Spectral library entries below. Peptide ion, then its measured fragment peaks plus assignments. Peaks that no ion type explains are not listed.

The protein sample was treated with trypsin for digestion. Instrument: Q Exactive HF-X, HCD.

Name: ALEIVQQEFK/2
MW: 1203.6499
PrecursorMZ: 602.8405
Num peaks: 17
101.073 18 immonium Q
102.057 19 immonium E
120.083 45 immonium F
129.104 30 y1-H2O+
130.088 14 y1-NH3+
147.115 27 y1+
157.136 100 a2+
185.131 75 b2+
294.186 8 y2+
314.176 36 b3+
356.195 31 int VQQ
551.290 14 y4+
662.327 13 y5-NH3+
679.349 20 y5+
778.419 47 y6+
891.503 32 y7+
1020.554 33 y8+
Match confidence: 0.99